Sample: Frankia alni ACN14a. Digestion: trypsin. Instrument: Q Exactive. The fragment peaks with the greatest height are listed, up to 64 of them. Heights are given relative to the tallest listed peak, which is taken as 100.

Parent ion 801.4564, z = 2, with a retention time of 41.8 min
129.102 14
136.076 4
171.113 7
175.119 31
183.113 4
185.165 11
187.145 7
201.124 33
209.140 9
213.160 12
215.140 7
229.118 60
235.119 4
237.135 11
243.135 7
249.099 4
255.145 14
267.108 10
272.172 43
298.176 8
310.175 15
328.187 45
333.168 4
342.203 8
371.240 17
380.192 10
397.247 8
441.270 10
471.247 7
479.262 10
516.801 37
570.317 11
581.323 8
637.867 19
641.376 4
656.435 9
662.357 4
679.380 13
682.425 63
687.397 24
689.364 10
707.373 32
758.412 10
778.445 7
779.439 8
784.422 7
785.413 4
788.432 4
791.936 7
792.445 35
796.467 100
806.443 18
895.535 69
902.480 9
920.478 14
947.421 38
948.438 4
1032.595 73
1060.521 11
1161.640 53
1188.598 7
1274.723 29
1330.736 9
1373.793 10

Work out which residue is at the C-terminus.
R, that is, arginine.

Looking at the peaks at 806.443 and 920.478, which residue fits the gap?
They sit 114.035 apart, and that matches asparagine (N) (residue mass 114.043).

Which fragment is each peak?
* 175.119 = y1
* 185.165 = internal VL-CO
* 187.145 = internal TL-CO
* 201.124 = a2
* 209.140 = internal HV-CO
* 213.160 = internal VL
* 215.140 = internal TL
* 229.118 = b2
* 237.135 = internal HV
* 243.135 = internal LE
* 249.099 = internal EH-H2O
* 255.145 = y2-NH3
* 267.108 = internal EH
* 272.172 = y2
* 310.175 = b3-H2O
* 328.187 = b3
* 342.203 = internal VLE
* 371.240 = y3
* 380.192 = internal LEH
* 441.270 = b4
* 479.262 = internal VLEH
* 516.801 = y9++
* 570.317 = b5
* 581.323 = y10++
* 637.867 = y11++
* 679.380 = a6
* 682.425 = y6
* 687.397 = y12++
* 689.364 = b6-H2O
* 707.373 = b6
* 778.445 = a7
* 779.439 = y7-NH3
* 788.432 = b7-H2O
* 792.445 = precursor-H2O++
* 796.467 = y7
* 806.443 = b7
* 895.535 = y8
* 902.480 = b8-H2O
* 920.478 = b8
* 1032.595 = y9
* 1161.640 = y10
* 1274.723 = y11
* 1330.736 = b12
* 1373.793 = y12

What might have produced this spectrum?
EVVLEHVNPTLVPR (0.99)

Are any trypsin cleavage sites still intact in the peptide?
Zero.

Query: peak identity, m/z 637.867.
The peak at m/z 637.867 is the ion y11++, which here means the last 11 residues (LEHVNPTLVPR), charge 2+.